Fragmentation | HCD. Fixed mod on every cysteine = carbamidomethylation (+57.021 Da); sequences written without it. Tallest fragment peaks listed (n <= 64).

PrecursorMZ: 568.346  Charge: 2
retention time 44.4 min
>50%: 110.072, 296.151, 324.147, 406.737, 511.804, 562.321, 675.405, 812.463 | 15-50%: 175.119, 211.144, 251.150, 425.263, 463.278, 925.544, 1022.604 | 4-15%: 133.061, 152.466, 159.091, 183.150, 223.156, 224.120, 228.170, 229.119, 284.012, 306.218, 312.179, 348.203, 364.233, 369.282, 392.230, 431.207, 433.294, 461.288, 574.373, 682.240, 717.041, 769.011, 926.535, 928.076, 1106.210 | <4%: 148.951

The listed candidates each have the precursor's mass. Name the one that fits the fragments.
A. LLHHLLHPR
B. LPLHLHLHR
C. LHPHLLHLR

Chosen: B (LPLHLHLHR).

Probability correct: 99%
Ions assigned:
  110.072 immonium H
  175.119 y(1)
  183.150 a(2)
  211.144 b(2)
  223.156 int(LH-28)
  251.150 int(LH)
  306.218 b(3)-18
  312.179 y(2)
  348.203 int(PLH)
  364.233 int(LHL)
  406.737 y(6)^2
  425.263 y(3)
  433.294 a(4)
  461.288 b(4)
  463.278 y(7)^2
  511.804 y(8)^2
  562.321 y(4)
  574.373 b(5)
  675.405 y(5)
  812.463 y(6)
  925.544 y(7)
  1022.604 y(8)